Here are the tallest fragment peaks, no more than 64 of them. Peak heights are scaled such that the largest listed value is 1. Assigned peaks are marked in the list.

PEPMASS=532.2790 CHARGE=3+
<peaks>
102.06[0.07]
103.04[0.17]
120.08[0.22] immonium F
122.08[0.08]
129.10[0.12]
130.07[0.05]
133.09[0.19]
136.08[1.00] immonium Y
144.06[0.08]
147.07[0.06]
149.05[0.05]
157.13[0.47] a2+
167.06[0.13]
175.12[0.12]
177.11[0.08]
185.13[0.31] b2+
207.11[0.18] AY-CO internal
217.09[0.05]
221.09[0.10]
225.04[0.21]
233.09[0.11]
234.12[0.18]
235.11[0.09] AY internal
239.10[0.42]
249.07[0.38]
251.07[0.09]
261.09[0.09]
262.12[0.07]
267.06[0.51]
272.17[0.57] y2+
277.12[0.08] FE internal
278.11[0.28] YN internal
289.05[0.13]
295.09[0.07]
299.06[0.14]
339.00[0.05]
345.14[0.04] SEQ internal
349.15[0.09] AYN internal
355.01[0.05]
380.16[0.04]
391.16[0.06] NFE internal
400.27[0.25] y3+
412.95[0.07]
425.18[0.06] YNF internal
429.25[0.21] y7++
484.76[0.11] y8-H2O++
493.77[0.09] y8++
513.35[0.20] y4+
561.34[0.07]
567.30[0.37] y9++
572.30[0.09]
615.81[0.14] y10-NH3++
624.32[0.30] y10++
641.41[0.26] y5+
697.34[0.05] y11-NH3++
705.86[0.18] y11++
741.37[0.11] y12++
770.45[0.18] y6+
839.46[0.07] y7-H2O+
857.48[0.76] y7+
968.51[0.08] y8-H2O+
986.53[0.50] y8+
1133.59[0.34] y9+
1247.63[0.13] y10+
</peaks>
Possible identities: {"IAYNFESEQLKPR": 0.99}
Molecular formula: C72H111N19O22; Protein: Major vault protein (GSPATT00038537001, A0CI16); Location: 446-458; Organism: Paramecium tetraurelia; Precursor neutral mass: 1593.815 Da

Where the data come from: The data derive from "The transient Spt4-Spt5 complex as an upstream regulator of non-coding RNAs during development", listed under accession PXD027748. In terms of species, the sample is from Paramecium tetraurelia. Sample details: material: whole-cell extract; time: beginning of sexual cycle (meiosis); medium: WGP medium, then starved; extract: anti-FLAG immunoprecipitate. Proteins were digested with trypsin. The mass spectrometer was Q Exactive.